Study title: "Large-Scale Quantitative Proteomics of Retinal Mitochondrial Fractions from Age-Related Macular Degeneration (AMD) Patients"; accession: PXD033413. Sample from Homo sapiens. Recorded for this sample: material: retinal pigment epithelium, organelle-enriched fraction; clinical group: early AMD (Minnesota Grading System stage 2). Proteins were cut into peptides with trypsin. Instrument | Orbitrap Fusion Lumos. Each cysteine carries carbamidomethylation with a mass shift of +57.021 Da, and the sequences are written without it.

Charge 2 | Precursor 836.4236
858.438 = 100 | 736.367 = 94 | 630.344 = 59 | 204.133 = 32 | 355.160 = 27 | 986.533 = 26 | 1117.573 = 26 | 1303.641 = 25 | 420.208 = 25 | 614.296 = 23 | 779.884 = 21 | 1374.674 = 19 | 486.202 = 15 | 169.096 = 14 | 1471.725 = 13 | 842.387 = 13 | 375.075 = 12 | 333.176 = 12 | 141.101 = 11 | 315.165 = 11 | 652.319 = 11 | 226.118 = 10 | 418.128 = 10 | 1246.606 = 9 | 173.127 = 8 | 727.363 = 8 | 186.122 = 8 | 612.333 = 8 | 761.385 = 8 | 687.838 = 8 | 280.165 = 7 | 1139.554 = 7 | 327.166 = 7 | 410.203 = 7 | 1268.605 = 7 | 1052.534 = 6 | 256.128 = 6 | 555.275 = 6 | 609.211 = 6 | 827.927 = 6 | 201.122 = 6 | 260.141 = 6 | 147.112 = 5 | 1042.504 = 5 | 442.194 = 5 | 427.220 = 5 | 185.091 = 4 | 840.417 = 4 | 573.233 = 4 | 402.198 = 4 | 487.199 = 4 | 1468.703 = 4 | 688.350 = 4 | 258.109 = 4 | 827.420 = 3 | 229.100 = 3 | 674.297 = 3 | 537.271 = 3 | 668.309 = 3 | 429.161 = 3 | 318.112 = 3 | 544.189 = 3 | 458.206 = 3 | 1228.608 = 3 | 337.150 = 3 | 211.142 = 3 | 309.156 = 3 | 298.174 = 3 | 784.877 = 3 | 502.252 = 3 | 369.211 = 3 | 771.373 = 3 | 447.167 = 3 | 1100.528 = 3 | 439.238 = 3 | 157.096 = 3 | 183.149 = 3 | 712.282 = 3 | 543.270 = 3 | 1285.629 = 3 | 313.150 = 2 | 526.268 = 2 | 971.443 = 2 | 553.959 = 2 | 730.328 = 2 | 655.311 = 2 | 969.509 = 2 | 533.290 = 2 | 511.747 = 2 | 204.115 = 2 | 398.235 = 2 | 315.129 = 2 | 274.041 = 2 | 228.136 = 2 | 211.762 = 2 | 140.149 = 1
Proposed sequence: LSPAGEMKPMPLSEGK
Reliability: very strong, 99%
Modifications: none
Monoisotopic mass: 1670.8372 Da
Matched intensity: 84%
Bonds covered: 15 of 15
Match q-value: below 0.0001
Species: Homo sapiens
Observed mass: 1670.833 Da
Peak labels:
y1 +K: 147.11
y2 +G: 204.13
y3 +E: 333.18
y4 +S: 420.21
y5 +L: 533.29
y6 +P: 630.34
y7 +M: 761.39
y8 +P: 858.44
y9 +K: 986.53
y10 +M: 1117.57
y11 +E: 1246.61
y12 +G: 1303.64
y12++: 652.32
y13 +A: 1374.67
y13++: 687.84
y14 +P: 1471.73
y14++: 736.37
y15++ +S: 779.88
b2 +LS: 201.12
b3 +P: 298.17
b4 +A: 369.21
b6 +GE: 555.28
b10: 1042.50
b11 +P: 1139.55
b14 +LSE: 1468.70
y2-H2O: 186.12
y3-H2O: 315.17
y4-H2O: 402.20
y6-H2O: 612.33
y8-H2O: 840.42
y9-NH3: 969.51
y11-H2O: 1228.61
y12-H2O: 1285.63
y14-H2O++: 727.36
y15-NH3++: 771.37
b3-H2O: 280.17
b6-H2O: 537.27
b7-H2O: 668.31
a2: 173.13
precursor-H2O++: 827.42
internal PA-CO: 141.10
internal SP-CO: 157.10
internal PA: 169.10
internal PL-CO: 183.15
internal SP: 185.09
internal PL: 211.14
internal PAG: 226.12
internal PM: 229.10
internal SPA: 256.13
internal AGE: 258.11
internal MK: 260.14
internal SPAG: 313.15
internal GEM: 318.11
internal PAGE: 355.16
internal PLSE: 427.22
internal PMPL: 439.24
internal PAGEM: 486.20
internal PMPLS: 526.27
internal PAGEMK: 614.30
internal PMPLSE: 655.31
precursor-H2O++ isotope: 827.93